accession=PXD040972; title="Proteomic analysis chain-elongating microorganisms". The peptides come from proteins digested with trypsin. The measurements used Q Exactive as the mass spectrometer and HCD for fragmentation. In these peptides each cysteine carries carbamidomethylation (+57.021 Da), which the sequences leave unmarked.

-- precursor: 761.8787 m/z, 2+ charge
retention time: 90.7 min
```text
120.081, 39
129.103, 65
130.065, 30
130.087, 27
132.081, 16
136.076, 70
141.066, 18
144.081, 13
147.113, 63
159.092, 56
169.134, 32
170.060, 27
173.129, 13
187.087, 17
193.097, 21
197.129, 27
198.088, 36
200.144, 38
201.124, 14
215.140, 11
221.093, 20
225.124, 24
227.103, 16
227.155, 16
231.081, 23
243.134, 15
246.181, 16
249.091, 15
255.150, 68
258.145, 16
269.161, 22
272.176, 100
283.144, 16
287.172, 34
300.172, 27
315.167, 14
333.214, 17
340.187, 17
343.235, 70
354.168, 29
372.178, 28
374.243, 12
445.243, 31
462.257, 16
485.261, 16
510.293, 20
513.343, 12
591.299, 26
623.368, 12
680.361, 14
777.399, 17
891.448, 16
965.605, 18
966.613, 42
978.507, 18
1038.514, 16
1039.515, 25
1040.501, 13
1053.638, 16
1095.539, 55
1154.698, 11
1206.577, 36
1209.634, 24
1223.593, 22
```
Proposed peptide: WLQGFNSVEESVK, very high, 99%
Chemical formula: C69H103N17O22; Calculated monoisotopic mass: 1521.7464 Da; Precursor error: -2.3 ppm; Bonds covered: 10 of 12; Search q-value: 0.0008; Measured neutral mass: 1521.743 Da
Annotation: {"272.176": "a2", "129.103": "y1-H2O", "147.113": "y1", "159.092": "immonium W", "1095.539": "y10", "120.081": "immonium F", "1206.577": "y11-NH3", "130.087": "y1-NH3", "300.172": "b2", "591.299": "y5", "1223.593": "y11", "333.214": "y3", "777.399": "y7", "1038.514": "y9", "891.448": "y8", "462.257": "y4", "246.181": "y2"}